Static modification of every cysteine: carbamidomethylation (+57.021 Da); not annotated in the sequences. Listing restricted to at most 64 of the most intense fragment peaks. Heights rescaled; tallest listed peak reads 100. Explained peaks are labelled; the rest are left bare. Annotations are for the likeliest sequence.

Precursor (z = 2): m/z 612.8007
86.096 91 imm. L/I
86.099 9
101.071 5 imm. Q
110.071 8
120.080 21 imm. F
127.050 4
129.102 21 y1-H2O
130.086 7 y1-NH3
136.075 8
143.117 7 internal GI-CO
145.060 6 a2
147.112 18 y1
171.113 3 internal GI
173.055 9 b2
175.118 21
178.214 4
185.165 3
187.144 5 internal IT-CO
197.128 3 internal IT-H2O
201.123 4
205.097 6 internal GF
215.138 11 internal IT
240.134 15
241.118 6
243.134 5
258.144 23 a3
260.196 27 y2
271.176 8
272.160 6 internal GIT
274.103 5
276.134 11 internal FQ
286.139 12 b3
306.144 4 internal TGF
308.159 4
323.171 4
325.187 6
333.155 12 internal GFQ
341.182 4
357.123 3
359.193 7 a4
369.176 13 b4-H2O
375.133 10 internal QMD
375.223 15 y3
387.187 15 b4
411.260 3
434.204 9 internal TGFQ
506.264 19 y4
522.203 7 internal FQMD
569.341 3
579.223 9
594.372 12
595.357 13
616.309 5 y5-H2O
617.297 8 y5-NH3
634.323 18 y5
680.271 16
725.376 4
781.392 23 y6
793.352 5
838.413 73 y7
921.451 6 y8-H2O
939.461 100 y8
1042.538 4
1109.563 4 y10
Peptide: N(deam)GITGFQMDIK [high]
Mods: deamidation on N1 | Theoretical neutral mass: 1223.5856 Da | Mass error: +1.0 ppm | Neutral mass: 1223.587 Da

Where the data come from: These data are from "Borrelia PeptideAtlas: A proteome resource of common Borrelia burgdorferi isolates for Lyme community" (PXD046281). This sample is of Borreliella burgdorferi origin. Sample details: run type: fraction series; strain: B31-5A4; extract: total proteome, high pH reversed-phase fractionation; fraction: fraction 3.